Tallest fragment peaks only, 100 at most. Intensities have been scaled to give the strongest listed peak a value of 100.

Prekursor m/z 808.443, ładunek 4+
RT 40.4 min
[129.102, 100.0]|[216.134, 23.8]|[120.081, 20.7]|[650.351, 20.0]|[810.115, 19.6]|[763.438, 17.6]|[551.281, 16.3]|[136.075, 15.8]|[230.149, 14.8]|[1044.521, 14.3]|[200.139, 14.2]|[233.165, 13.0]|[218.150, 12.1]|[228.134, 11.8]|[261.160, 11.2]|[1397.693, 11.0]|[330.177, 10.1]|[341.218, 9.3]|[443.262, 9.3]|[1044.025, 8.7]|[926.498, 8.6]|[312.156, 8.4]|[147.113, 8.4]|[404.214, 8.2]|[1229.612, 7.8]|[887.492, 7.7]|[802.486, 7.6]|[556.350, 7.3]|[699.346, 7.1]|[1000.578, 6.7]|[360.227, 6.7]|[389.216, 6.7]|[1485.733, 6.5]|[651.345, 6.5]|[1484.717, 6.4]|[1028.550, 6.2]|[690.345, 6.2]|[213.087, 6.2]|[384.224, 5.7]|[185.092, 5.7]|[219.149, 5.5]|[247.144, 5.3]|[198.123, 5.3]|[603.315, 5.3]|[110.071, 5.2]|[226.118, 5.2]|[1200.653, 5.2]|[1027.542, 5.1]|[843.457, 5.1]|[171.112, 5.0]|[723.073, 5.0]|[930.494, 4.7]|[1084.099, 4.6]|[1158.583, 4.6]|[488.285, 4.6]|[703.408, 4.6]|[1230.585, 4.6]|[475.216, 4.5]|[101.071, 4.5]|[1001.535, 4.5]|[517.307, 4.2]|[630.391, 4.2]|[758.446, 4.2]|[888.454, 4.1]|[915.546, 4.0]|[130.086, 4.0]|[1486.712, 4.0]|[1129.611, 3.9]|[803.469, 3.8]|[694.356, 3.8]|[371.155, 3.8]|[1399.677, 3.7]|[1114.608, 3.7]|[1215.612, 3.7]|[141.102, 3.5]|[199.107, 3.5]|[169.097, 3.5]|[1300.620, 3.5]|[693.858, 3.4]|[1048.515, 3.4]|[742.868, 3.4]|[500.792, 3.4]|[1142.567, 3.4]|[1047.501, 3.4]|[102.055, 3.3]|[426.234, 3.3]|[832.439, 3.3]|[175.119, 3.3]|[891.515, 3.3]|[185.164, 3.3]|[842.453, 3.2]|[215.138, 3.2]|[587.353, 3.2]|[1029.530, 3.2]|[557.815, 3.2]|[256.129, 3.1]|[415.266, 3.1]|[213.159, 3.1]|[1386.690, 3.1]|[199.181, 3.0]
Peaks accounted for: y1 +K 147.113, y2 +A 218.150, y4 +GE 404.214, y5 +F 551.281, y6 +V 650.351, y7 +I 763.438, y8 +Y 926.498, y9 +T 1027.542, y10 +D 1142.567, y11 +S 1229.612, y12 +A 1300.620, y13 +P 1397.693, y13++ 699.346, y14 +S 1484.717, y14++ 742.868, y16++ +YK 888.454, y19++ +PDV 1044.025, y21++ +TK 1158.583, y23+++ +VI 843.457, b2 +SK 216.134, b3 +N 330.177, b4 +I 443.262, b5 +L 556.350, b6 +F 703.408, b7 +V 802.486, y1-H2O 129.102, y1-NH3 130.086, y2-H2O 200.139, y13-H2O++ 690.345, b2-H2O 198.123, b2-NH3 199.107, b4-NH3 426.234, a4 415.266, int(SPA) 256.129, int(PDV) 312.156, int(NIL) 341.218, int(LFV) 360.227, int(PASD) 371.155, int(KSPA) 384.224, int(PDVY) 475.216, int(NILF) 488.285, int(PDVYK) 603.315, Imm-E 102.055, Imm-F 120.081, Imm-Y 136.075, y9 M+1 1028.550, y19++ M+1 1044.521, y14 M+1 1485.733
First choice: SKNILFVITKPDVYKSPASDTYIVFGEAK
Chance of being right: 0.99
Modifications: none
Formula: C151H236N34O44
Calculated mass: 3229.7275 Da
Explained intensity: 64%
Cleavages seen: 22 of 28
Source protein: Nascent polypeptide-associated complex subunit alpha (NACA, Q13765)
Residues: 99-127
Taxon: Homo sapiens
Neutral mass: 3229.743 Da

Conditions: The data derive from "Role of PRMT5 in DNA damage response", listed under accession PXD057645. Sample origin: Homo sapiens. Enzyme used for proteolysis: trypsin. The instrument in this experiment was Orbitrap Exploris 240; ions were fragmented by HCD.